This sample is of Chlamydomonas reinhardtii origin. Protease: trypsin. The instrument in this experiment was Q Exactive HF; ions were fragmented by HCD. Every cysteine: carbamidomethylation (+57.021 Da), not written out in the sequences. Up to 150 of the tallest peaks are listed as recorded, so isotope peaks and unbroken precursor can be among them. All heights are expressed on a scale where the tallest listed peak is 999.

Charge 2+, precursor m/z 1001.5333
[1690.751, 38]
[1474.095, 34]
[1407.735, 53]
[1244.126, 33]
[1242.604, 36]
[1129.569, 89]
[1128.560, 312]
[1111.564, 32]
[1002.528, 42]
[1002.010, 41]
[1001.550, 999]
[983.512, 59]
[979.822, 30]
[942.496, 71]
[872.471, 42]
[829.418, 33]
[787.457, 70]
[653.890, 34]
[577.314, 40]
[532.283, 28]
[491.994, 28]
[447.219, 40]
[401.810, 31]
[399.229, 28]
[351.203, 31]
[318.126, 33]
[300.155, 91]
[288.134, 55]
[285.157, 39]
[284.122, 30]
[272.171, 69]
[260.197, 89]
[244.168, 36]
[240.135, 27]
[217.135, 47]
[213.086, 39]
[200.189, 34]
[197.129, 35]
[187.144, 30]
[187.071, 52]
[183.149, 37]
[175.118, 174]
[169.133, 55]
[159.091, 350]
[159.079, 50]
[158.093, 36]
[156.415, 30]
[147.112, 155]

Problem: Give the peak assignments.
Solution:
147.112 → y1
260.197 → y2
577.314 → y4
187.071 → b2
300.155 → b3
447.219 → b4
942.496 → b8
1128.560 → b10
1407.735 → b13-H2O
159.079 → a2
169.133 → internal PV-CO
197.129 → internal PV
213.086 → internal DP
284.122 → internal PAD
288.134 → internal TW
318.126 → internal WM
159.091 → W immonium
1129.569 → b10 iso1

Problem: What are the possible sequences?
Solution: ADLFIERPADPVTWMIK
ID confidence: 0.99

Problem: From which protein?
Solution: Uncharacterized protein (CHLRE_12g495550v5, A8JDM3), residues 42 to 58.

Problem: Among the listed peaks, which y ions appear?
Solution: y1, y2 and y4.